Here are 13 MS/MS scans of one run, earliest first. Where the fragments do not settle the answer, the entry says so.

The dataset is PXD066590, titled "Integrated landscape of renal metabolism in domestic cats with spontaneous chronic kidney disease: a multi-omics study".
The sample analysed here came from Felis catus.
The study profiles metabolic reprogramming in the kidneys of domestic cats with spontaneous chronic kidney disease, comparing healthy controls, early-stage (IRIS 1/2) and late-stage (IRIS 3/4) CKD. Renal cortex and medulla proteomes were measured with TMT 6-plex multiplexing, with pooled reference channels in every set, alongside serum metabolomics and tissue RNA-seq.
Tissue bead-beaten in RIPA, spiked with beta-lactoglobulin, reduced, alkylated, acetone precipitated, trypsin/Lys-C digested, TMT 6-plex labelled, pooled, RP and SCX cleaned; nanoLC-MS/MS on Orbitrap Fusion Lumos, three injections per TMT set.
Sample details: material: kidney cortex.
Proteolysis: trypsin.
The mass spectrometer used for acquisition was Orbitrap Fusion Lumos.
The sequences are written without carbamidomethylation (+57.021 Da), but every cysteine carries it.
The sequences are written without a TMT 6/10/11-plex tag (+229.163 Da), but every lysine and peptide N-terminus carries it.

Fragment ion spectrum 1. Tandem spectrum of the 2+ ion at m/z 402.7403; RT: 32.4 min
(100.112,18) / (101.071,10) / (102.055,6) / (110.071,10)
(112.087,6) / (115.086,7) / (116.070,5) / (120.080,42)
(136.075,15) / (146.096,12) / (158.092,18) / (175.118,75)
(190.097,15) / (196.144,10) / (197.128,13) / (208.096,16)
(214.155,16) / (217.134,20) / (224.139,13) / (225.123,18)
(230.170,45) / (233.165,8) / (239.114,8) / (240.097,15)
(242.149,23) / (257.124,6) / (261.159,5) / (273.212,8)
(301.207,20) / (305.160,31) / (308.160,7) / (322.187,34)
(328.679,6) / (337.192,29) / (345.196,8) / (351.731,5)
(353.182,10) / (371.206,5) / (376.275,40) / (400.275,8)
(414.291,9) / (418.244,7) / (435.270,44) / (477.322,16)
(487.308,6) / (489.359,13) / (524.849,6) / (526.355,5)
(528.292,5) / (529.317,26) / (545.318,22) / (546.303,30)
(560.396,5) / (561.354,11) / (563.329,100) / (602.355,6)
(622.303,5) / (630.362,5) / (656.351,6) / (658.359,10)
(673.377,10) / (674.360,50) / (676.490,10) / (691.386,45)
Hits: no peptide assigned
Precursor neutral mass: 803.466 Da

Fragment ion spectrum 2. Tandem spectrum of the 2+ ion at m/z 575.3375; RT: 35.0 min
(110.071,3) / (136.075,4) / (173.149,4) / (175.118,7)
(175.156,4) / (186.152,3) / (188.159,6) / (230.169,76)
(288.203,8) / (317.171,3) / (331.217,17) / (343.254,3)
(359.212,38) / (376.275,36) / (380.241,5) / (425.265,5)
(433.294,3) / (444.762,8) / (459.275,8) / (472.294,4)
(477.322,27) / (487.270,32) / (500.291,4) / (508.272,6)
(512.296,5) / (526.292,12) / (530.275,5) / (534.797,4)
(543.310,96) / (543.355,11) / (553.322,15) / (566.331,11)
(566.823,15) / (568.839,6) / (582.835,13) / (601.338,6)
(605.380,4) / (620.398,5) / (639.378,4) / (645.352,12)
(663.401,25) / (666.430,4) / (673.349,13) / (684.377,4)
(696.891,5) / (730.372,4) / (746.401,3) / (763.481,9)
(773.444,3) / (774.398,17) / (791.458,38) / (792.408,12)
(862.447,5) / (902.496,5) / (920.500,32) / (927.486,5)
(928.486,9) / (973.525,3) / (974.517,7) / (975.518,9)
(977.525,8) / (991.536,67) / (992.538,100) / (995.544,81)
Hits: not identified
Precursor neutral mass: 1148.660 Da

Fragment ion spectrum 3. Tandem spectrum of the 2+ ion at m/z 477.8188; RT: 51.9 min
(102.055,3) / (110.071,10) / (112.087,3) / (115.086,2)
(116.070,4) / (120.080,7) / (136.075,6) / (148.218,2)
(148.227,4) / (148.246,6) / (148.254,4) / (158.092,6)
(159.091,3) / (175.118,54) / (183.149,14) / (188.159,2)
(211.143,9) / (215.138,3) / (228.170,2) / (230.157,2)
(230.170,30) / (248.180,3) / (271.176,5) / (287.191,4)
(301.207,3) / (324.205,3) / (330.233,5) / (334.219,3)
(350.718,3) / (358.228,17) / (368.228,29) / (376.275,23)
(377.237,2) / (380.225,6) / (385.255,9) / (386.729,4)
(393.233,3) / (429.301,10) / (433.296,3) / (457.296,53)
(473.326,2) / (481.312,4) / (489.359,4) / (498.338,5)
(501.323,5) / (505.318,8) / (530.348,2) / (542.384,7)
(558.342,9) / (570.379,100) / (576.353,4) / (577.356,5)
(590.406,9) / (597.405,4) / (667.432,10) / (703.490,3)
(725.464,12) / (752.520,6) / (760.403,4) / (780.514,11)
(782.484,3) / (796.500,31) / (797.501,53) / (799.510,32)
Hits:
- GAVLPIR (85%)
- none of these (15%)
Precursor error: +0.6 ppm | Cleavages seen: 6 of 6 | Taxon: Felis catus | Precursor neutral mass: 953.623 Da | Order taken from the database: none
Peaks accounted for: imm(R-NH3) (112.09) | y1-NH3 (158.09) | y1 (175.12) | internal LP-CO (183.15) | internal LP (211.14) | intact tag (230.17) | y2-NH3 (271.18) | b1 (287.19) | a2 (330.23) | b2 (358.23) | y3-NH3 (368.23) | y3 (385.26) | a3 (429.30) | b3 (457.30) | y4-NH3 (481.31) | y4 (498.34) | a4 (542.38) | b4 (570.38) | y5 (597.41) | b5 (667.43) | a6 (752.52) | b6 (780.51)

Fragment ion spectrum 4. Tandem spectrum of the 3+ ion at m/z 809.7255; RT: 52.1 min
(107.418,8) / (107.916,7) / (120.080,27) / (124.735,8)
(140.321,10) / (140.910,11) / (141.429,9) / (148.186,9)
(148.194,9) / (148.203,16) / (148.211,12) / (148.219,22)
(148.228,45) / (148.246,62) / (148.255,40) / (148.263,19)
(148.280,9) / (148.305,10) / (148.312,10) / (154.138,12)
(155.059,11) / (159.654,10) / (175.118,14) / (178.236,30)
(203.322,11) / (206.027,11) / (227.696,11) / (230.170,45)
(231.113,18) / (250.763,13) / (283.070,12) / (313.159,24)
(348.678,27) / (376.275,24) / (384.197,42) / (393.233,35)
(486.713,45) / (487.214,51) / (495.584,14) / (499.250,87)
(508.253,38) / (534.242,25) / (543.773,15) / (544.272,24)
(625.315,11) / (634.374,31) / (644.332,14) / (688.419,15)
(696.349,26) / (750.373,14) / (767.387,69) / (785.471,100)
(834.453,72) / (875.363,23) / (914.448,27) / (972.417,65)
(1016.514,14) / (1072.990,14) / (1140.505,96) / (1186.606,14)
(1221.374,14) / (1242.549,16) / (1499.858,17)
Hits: no confident match
Precursor neutral mass: 2426.155 Da

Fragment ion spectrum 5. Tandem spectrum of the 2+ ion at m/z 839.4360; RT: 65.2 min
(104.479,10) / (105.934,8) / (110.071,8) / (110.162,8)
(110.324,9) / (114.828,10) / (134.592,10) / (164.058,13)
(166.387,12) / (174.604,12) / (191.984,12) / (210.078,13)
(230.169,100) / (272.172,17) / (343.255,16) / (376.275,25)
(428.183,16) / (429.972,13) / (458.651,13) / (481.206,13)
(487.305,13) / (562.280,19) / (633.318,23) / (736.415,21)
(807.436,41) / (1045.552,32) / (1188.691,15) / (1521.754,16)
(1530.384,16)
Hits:
- MGGSAPPDSSWK (80%)
- none of these (20%)
Precursor neutral mass: 1676.857 Da
Peaks accounted for: intact tag (230.17) | y1 (376.28) | b4 (562.28) | b5 (633.32) | y4 (736.42) | y7 (1045.55)

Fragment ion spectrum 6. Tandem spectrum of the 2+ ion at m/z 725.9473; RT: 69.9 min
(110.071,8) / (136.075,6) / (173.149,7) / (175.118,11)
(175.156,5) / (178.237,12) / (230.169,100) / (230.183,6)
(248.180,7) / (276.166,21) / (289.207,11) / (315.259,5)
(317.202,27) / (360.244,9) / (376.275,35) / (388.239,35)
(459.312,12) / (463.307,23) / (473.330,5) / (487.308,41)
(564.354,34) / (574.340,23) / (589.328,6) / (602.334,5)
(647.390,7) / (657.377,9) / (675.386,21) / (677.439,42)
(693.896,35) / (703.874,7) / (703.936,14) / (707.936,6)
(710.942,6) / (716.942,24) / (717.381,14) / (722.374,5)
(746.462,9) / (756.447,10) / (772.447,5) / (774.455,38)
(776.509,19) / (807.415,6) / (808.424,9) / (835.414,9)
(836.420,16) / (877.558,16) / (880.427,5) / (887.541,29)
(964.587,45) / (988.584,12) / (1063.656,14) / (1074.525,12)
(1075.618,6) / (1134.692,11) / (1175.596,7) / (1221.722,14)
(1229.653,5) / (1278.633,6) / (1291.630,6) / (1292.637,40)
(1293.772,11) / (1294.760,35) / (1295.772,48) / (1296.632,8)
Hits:
- TRRMLTSK (50%)
- none of these (50%)
Precursor neutral mass: 1449.880 Da
Peaks accounted for: intact tag (230.17) | y1 (376.28) | y2 (463.31) | y3 (564.35) | y4 (677.44) | precursor-H2O 2+ (716.94) | a4 (746.46) | b4-H2O (756.45) | b4 (774.46) | b5 (887.54) | y6 (964.59) | b6 (988.58) | b7 (1075.62)

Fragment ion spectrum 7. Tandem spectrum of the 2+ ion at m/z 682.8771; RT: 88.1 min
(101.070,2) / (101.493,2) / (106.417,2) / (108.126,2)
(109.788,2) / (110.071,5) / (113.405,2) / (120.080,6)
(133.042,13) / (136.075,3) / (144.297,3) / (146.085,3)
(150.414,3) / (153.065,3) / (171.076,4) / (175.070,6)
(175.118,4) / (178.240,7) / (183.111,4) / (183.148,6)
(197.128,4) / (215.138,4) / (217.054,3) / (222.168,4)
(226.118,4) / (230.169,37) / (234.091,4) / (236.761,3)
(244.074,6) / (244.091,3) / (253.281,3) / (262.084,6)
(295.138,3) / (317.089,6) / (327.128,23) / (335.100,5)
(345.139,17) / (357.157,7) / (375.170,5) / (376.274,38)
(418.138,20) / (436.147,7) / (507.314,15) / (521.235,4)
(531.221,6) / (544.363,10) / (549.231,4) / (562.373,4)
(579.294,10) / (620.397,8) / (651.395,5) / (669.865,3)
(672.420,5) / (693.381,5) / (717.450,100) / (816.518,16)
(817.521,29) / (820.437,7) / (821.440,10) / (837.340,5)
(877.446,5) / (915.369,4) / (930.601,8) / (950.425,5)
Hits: unassigned
Precursor neutral mass: 1363.740 Da

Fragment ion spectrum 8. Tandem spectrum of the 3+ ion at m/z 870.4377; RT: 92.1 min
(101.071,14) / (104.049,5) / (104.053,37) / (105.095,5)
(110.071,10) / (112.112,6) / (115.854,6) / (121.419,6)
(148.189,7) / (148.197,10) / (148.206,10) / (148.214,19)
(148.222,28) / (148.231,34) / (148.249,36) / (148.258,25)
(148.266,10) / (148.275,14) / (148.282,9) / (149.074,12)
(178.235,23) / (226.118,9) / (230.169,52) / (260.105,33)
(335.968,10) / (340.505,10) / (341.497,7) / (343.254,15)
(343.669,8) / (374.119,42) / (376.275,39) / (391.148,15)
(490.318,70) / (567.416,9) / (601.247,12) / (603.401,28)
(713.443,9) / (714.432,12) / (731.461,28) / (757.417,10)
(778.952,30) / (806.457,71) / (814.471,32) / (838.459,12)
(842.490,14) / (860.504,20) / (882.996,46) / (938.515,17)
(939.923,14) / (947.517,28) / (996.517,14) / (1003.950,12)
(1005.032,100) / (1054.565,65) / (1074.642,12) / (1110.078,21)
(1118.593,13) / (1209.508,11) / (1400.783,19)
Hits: no reliable match
Precursor neutral mass: 2608.291 Da

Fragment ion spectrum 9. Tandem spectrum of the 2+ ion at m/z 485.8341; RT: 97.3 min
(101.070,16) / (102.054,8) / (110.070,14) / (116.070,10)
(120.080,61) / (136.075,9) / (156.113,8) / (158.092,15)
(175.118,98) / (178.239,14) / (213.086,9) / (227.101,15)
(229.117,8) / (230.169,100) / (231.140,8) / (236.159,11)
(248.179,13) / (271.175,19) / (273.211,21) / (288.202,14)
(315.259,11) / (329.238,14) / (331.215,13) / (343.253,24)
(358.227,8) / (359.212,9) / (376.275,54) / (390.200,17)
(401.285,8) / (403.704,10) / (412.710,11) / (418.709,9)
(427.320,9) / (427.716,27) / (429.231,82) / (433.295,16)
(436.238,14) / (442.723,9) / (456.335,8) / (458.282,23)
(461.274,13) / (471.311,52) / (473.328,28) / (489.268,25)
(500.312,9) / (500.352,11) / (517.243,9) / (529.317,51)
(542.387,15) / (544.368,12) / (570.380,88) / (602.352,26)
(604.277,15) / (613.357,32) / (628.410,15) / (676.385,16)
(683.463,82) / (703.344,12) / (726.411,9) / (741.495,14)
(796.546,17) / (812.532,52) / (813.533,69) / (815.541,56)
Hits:
- LGAVLLR (50%)
- LGAVILR (5%)
- none of these (45%)
Precursor neutral mass: 969.654 Da
Peaks accounted for (top candidate): y1-NH3 (158.09) | y1 (175.12) | intact tag (230.17) | y2-NH3 (271.18) | y2 (288.20) | a1 (315.26) | b1 (343.25) | y3 (401.29) | b3 (471.31) | y4 (500.35) | a4 (542.39) | b4 (570.38) | y6 (628.41) | b5 (683.46) | b6 (796.55)

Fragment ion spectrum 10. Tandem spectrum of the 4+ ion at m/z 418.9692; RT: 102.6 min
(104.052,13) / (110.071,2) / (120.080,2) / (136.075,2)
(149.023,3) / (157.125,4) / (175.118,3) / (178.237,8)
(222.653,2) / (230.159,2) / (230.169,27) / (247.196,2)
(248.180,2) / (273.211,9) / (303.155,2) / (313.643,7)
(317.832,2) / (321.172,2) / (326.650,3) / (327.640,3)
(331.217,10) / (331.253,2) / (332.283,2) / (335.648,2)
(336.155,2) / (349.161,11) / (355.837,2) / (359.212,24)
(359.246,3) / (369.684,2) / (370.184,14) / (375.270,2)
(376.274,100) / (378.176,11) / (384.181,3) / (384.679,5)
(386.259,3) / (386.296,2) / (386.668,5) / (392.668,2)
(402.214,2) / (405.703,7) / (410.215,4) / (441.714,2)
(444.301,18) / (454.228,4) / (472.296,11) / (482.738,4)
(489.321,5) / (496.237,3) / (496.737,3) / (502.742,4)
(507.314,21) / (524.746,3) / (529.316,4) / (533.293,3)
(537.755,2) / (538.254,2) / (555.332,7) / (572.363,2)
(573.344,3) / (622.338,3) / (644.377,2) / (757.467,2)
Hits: no reliable match
Precursor neutral mass: 1671.848 Da

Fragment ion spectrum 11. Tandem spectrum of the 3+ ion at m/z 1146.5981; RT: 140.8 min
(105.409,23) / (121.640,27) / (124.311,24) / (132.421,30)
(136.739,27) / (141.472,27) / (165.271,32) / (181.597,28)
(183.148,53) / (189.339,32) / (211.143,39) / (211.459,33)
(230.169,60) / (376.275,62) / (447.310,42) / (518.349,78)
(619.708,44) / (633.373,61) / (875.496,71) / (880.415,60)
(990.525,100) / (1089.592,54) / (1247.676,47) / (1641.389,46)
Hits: no peptide assigned
Precursor neutral mass: 3436.772 Da

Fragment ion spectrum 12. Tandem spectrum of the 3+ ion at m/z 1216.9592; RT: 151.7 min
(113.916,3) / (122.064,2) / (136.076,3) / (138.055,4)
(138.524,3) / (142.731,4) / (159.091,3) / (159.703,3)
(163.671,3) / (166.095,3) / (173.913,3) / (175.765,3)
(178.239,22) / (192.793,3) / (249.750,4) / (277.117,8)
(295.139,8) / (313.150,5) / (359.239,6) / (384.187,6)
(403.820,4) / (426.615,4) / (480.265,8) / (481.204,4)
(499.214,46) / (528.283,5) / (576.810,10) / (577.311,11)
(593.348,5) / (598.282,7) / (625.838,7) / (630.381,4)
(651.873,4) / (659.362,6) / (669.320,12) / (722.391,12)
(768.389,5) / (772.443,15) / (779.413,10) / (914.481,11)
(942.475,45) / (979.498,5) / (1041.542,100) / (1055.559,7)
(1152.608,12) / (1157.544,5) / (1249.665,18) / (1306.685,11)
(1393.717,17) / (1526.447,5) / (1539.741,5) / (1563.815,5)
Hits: unidentified
Precursor neutral mass: 3647.856 Da
Seems to contain ions of: SYIEGYVPSQADVAVFEAVSGPPPADLYHALR [z=3] - y3 (359.24) | b2 (480.27) | b3 (593.35) | y5 (659.36) | b4 (722.39) | y6 (772.44) | b5 (779.41) | b6 (942.48) | b7 (1041.54) | y9 (1055.56) | y11 (1249.67) | y12 (1306.69) | y13 (1393.72)

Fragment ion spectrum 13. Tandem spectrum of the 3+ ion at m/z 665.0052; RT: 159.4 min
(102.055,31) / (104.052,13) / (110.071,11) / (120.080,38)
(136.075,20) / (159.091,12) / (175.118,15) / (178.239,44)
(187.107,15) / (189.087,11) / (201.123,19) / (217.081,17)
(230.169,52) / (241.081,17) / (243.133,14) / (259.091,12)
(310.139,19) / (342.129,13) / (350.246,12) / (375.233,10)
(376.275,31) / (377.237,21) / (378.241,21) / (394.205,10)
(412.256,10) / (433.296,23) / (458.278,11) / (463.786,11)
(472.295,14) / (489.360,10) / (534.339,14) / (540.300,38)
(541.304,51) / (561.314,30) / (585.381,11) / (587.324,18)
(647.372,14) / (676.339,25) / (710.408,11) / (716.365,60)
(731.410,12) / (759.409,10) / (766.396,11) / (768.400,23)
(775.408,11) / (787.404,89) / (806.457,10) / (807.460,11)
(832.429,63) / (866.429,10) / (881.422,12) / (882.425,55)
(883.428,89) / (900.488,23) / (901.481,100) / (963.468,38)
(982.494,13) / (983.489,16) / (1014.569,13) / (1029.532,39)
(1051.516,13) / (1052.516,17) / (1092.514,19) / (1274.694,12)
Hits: no confident match
Precursor neutral mass: 1991.994 Da
Seems to contain ions of: DLEEALEMGVDWSLR [z=3] - y1 (175.12) | y3 (375.23) | b2 (458.28) | y4 (561.31) | b3 (587.32) | y5 (676.34) | b4 (716.37) | y6 (775.41) | b5 (787.40) | y7 (832.43) | b6 (900.49) | y8 (963.47) | b7 (1029.53) | y9 (1092.51)